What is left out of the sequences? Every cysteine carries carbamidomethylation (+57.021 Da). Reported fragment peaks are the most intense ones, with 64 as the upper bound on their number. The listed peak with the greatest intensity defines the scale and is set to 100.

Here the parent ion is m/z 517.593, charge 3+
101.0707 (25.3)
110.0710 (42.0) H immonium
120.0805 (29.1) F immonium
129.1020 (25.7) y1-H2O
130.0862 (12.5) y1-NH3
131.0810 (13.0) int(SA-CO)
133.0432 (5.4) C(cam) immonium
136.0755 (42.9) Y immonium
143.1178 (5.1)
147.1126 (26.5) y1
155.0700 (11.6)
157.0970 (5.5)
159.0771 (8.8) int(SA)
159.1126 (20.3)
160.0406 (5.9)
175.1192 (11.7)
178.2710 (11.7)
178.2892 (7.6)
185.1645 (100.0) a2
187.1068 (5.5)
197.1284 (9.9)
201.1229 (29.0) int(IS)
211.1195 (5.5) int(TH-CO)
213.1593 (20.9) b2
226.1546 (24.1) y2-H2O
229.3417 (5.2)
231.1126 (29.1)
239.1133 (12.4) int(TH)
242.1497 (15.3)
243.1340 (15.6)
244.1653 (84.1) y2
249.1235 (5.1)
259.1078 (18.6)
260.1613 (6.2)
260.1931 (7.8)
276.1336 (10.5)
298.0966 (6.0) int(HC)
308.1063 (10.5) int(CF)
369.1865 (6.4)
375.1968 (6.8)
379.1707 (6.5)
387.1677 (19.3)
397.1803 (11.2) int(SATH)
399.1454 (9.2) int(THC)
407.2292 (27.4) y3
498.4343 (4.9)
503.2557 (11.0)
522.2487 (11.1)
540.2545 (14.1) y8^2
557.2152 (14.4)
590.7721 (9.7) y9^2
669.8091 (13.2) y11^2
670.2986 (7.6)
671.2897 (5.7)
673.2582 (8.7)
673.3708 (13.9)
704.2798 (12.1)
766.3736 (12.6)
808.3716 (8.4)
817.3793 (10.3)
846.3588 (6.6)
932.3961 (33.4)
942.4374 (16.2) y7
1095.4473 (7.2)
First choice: VISATHCFIDYPK
Match confidence: 99%
PTMs: only the fixed ones
Elemental formula: C71H107N17O20S
Calculated mass: 1549.7599 Da
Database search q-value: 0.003
Organism: Homo sapiens
Observed mass: 1549.757 Da
Peptide ends: one end was not made by the enzyme

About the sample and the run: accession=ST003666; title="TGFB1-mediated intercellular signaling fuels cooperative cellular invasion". The analysed material came from Homo sapiens. Conditions of this sample: material: conditioned medium; strain: follower subpopulation. Proteolysis: trypsin. Run on Thermo Orbitrap Fusion Lumos Tribrid, fragmented with HCD.